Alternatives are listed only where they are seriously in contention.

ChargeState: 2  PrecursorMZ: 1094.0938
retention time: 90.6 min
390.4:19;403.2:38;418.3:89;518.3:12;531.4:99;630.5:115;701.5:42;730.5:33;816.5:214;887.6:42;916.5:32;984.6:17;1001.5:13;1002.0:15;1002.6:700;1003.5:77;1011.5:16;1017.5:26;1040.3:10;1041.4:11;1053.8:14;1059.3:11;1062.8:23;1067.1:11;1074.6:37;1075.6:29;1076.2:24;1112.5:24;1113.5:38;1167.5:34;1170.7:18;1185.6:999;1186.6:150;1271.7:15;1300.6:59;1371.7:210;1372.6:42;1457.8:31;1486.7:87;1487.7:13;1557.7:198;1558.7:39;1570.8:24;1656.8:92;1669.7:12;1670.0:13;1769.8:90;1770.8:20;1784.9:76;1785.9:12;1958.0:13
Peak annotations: 403.2: y3 +LDR, 518.3: y4 +D, 730.5: y6 +LV, 916.5: y8 +GE, 1017.5: y9 +T, 1185.6: y11 +PA, 1300.6: y12 +D, 1371.7: y13 +A, 1486.7: y14 +D, 1557.7: y15 +A, 1656.8: y16 +V, 1769.8: y17 +L, 418.3: b1 +(+304.21)-L, 531.4: b2 +L, 630.5: b3 +V, 701.5: b4 +A, 816.5: b5 +D, 887.6: b6 +A, 1002.6: b7 +D, 1170.7: b9 +PA, 1271.7: b10 +T, 1457.8: b12 +GE, 1570.8: b13 +L, 1784.9: b15 +VD, 1167.5: y11-H2O, 984.6: b7-H2O, 1003.5: b7 isotope, 1186.6: y11 isotope, 1372.6: y13 isotope, 1487.7: y14 isotope, 1558.7: y15 isotope, 1770.8: y17 isotope, 1785.9: b15 isotope
Leading candidate: (+304.21)-LLVADADPATGELVDLDR
Confidence: 0.99
Next best: none
Modifications: a TMTpro tag on the N-terminus; Precursor error: -1.1 ppm; Share of listed intensity explained: 92%; Cleavages seen: 13 of 17; Protein match: Exopolyphosphatase (KY5_3290c, A0A291Q9R7); Residues: 16-33; Organism: Streptomyces formicae; Observed mass: 2186.173 Da; Order not fixed by the main ion series: P8-A9, G11-E12, L16-R18

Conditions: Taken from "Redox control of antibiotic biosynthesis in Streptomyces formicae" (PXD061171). Species of origin: Streptomyces formicae. Recorded for this sample: material: whole-cell biomass; medium: SFM agar; time: 5 days growth. The peptides come from proteins digested with trypsin. How were the spectra acquired? On Orbitrap Eclipse, using CID. Expect fragment mass errors of up to 0.5 m/z.